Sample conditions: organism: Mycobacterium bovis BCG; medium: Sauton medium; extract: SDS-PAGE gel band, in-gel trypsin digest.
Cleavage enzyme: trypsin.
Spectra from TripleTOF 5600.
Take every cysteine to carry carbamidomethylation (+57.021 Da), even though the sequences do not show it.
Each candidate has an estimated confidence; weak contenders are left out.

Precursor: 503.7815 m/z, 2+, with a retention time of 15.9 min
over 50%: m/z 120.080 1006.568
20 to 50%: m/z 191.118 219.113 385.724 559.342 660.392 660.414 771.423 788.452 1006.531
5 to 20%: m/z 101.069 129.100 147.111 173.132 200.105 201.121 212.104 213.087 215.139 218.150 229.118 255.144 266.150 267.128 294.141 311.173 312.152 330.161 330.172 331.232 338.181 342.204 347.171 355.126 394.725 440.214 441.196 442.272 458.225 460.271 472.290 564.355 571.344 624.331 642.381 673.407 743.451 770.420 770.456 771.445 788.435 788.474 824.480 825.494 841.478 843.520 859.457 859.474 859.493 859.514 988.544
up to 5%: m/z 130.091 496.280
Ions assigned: 147.111 is y1 | 218.150 is y2 | 331.232 is y3 | 460.271 is y4 | 559.342 is y5 | 660.392 is y6 | 788.452 is y7 | 394.725 is y7^2 | 859.493 is y8 | 219.113 is b2 | 347.171 is b3 | 129.100 is y1-H2O | 201.121 is y2-NH3 | 442.272 is y4-H2O | 642.381 is y6-H2O | 770.456 is y7-H2O | 385.724 is y7-H2O^2 | 841.478 is y8-H2O | 191.118 is a2 | 1006.568 is precursor | 200.105 is AQ internal | 229.118 is VE internal | 312.152 is TVE-H2O internal | 330.161 is TVE internal | 342.204 is VEL internal | 458.225 is QTVE internal | 101.069 is Imm-Q | 120.080 is Imm-F
Best candidate: FAQTVELAK
Confidence: very strong, 99%
Not ruled out: nothing close
Formula: C46H75N11O14; Theoretical neutral mass: 1005.5495 Da; Mass error: -1.0 ppm; Matched intensity: 60%; Cleavages seen: 8 of 8; Residues the ladder does not order: none